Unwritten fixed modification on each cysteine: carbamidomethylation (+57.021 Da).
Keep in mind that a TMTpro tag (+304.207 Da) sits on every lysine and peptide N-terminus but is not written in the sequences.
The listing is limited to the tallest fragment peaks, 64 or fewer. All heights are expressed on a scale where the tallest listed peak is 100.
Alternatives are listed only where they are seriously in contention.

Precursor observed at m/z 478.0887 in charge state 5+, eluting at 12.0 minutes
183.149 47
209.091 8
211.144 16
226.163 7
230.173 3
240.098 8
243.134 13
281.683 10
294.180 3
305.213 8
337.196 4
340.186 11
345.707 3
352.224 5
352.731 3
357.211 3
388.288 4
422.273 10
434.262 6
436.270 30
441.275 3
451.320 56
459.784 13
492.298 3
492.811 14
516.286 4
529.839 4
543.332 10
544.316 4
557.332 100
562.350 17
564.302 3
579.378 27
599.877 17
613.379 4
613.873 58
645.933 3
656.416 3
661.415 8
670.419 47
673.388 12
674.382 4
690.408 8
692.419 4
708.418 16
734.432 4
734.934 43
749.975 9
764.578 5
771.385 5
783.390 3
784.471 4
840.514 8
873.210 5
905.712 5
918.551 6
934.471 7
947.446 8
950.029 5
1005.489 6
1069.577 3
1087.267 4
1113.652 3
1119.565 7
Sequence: EIRPALELLEPIEQK
How sure: very strong, 99%
Molecular formula: C96[13C]14H186N22[15N]4O31 | Monoisotopic mass: 2385.4128 Da | Bonds covered: 11 of 14 | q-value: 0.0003 | Protein match: Rab GDP dissociation inhibitor beta (GDI2, P50395) | Residues: 365-379 | Protein's organism: Homo sapiens | Order not shown by the fragments: I2-R3, P4-A5, P11-I12
What each peak is: {"b_7++": 557.332, "b_8++": 613.873, "y_1+": 451.320, "internal PI-CO": 183.149, "b_9++": 670.419, "b_10++": 734.934, "b_5++": 436.270, "y_2+": 579.378, "y_2-NH3+": 562.350, "y_3+": 708.418, "internal PI": 211.144, "b_6++": 492.811, "y_5++": 459.784, "internal LE": 243.134, "internal LEP": 340.186, "y_2-NH3++": 281.683, "whole tag": 305.213, "y_3-H2O+": 690.408, "b_9-H2O++": 661.415, "y_1++": 226.163, "b_1+": 434.262, "y_5+": 918.551, "b_3++": 352.224, "y_3-H2O++": 345.707, "b_7+": 1113.652}

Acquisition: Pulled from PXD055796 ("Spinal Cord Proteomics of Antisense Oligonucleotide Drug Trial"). Sample source (organism): Homo sapiens. Sample details: run type: fraction series; material: spinal cord tissue; extract: high-pH reversed-phase peptide fraction; fraction: 87. enzyme=trypsin. Run on Orbitrap Astral, fragmented with HCD.